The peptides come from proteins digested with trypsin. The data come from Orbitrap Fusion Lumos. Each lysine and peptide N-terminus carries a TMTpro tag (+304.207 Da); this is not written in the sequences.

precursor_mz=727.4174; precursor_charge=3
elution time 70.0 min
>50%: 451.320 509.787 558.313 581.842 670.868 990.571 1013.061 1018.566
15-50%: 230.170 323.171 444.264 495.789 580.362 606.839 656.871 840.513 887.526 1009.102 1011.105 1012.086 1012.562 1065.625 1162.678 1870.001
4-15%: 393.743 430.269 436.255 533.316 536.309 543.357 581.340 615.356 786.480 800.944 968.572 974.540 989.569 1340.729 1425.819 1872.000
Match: RVPETMPPQLFEK (confident)
Mods: only the fixed ones | Theoretical neutral mass: 2179.2320 Da | Precursor mass error: -0.8 ppm | Intensity explained: 70% | Cleavages seen: 8 of 12 | Neutral mass: 2179.230 Da
Labelled peaks:
451.320,y1
580.362,y2
840.513,y4
968.572,y5
1065.625,y6
533.316,y6++
1162.678,y7
581.842,y7++
786.480,b4
393.743,b4++
887.526,b5
444.264,b5++
1018.566,b6
509.787,b6++
558.313,b7++
606.839,b8++
1340.729,b9
670.868,b9++
800.944,b11++
543.357,b2-NH3
990.571,a6
323.171,internal-PPQ
436.255,internal-PPQL